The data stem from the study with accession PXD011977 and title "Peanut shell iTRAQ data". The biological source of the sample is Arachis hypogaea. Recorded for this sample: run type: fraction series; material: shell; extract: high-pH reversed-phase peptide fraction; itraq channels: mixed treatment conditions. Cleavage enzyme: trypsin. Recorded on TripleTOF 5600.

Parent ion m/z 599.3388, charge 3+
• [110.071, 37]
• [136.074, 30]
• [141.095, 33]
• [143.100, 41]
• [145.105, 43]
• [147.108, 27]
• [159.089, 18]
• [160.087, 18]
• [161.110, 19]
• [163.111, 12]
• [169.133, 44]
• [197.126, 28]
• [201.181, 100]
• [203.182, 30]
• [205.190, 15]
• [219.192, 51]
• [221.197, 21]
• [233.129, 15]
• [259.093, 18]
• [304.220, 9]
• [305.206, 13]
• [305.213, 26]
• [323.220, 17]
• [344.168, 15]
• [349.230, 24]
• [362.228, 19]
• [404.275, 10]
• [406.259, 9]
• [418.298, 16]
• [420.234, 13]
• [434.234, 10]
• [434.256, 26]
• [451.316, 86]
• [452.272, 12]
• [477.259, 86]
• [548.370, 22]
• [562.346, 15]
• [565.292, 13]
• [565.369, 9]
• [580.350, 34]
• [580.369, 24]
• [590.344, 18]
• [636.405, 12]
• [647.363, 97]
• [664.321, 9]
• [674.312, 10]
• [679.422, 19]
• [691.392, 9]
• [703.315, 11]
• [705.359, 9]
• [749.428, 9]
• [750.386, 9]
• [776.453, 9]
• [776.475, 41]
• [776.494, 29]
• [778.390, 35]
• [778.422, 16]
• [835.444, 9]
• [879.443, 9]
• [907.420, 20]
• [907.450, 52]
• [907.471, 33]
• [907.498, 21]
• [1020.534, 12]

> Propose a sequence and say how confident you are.
(itraq8)-GDLGMEIPVEK(itraq8) [confident, 99%]

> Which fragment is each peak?
305.213 is whole tag | 362.228 is b1 | 451.316 is y1 | 477.259 is b2 | 562.346 is a3 | 580.369 is y2 | 590.344 is b3 | 647.363 is b4 | 679.422 is y3 | 776.475 is y4 | 778.422 is b5 | 907.450 is b6 | 1020.534 is b7

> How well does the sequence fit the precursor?
Using the theoretical m/z of 599.3410, one obtains an error of -3.6 ppm.

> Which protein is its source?
Pyruvate kinase (Ahy_A05g023588, A0A445D3V5), residues 265 to 275 (not unique: other genes encoding it, 1).

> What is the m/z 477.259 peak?
The ion b2 accounts for m/z 477.259: the first 2 residues (GD), charge 1+.

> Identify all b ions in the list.
b1, b2, b3, b4, b5, b6 and b7.